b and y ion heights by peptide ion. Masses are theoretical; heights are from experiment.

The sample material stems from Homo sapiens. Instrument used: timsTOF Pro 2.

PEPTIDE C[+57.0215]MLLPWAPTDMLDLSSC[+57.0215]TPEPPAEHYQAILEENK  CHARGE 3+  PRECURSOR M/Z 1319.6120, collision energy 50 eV
292.078 42 b2
405.162 100 b3
518.247 22 b4
519.241 96 y4
801.379 45 b6
872.416 43 b7
1185.543 65 b10

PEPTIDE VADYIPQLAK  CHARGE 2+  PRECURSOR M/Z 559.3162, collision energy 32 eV
286.140 21 b3
331.234 16 y3
449.203 31 b4
459.293 19 y4
556.345 100 y5
562.287 24 b5
669.429 67 y6
832.493 16 y7
947.520 40 y8
1018.557 38 y9

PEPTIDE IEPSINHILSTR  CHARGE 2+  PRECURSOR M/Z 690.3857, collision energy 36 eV
243.134 84 b2
363.199 85 y3
427.219 100 b4
476.283 85 y4
589.367 47 y5
654.346 65 b6
726.426 18 y6
840.469 84 y7
953.553 17 y8
1017.573 29 b9
1040.585 26 y9
1137.637 8 y10

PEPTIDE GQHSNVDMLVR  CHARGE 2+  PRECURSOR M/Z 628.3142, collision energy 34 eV
323.146 33 b3
387.271 54 y3
410.178 45 b4
518.312 93 y4
623.290 66 b6
633.339 58 y5
732.407 36 y6
738.317 44 b7
846.450 53 y7
869.357 37 b8
933.482 100 y8
982.441 11 b9
1070.541 36 y9

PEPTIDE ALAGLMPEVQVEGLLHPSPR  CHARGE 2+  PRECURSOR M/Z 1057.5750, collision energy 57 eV
313.187 99 b4
426.271 100 b5
456.257 75 y4
557.312 73 b6
593.315 45 y5
706.399 42 y6
819.484 49 y7
876.505 51 y8
1104.616 100 y10
1331.743 72 y12
1460.786 44 y13
1557.838 26 y14

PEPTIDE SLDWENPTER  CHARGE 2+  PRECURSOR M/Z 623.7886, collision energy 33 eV
502.262 41 y4
616.305 18 y5
745.348 22 y6
931.427 100 y7
1046.454 32 y8

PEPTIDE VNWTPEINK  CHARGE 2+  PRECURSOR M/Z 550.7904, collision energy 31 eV
261.156 51 y2
374.240 42 y3
600.335 100 y5
701.383 32 y6
887.462 51 y7
1001.505 42 y8

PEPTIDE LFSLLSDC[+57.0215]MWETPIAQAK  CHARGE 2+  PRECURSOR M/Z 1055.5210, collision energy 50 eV
346.208 33 y3
348.192 37 b3
417.246 68 y4
461.276 57 b4
530.330 36 y5
627.382 100 y6
661.392 27 b6
728.430 41 y7
776.419 28 b7
857.473 32 y8
936.450 27 b8
1043.552 26 y9
1067.490 37 b9
1174.593 38 y10
1536.682 27 y13